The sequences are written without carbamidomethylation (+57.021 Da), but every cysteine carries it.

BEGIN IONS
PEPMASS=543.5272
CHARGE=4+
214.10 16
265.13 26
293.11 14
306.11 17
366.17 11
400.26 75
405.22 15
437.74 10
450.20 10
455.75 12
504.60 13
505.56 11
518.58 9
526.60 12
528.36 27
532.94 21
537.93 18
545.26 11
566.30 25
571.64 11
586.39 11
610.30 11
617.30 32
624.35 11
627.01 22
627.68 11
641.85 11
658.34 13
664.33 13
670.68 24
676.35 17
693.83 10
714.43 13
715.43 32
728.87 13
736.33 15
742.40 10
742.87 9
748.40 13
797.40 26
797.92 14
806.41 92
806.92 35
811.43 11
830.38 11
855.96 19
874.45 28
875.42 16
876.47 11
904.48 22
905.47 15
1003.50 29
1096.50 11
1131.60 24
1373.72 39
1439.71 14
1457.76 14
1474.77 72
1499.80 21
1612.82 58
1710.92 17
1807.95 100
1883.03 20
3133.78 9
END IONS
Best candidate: YEAPVHTEIKECEGKPKR
Confidence in the match: 99%
Elemental formula: C94H151N27O30S
Calculated mass: 2170.0841 Da
Precursor mass error: -2.0 ppm
Share of listed intensity explained: 49%
Protein's organism: Mus musculus
Observed mass: 2170.080 Da
Residues whose order the peaks leave open: Y1-E2, E8-I9, E13-G14, P16-R18
Matched peaks: y3 = 400.26, y4 = 528.36, y6 = 714.43, y7 = 874.45, y7^2 = 437.74, y8 = 1003.50, y9 = 1131.60, y9^2 = 566.30, y11 = 1373.72, y12 = 1474.77, y13^2 = 806.41, y14 = 1710.92, y14^2 = 855.96, y15 = 1807.95, y15^2 = 904.48, y16^3 = 627.01, b2 = 293.11, y12-NH3 = 1457.76, y12-H2O^2 = 728.87, y13-H2O^2 = 797.40

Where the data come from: The sample under study is from Mus musculus. The study asks how loss of the transmembrane protein TMEM232 causes immotile, malformed sperm and male infertility in mice. Sperm from caudal epididymides of three Tmem232 knockout and three wild-type adult mice were compared by TMT-labelled quantitative proteomics. Proteolytic enzyme: trypsin. MS instrument: timsTOF Pro. Note that fragments of known charge are reported as if singly charged.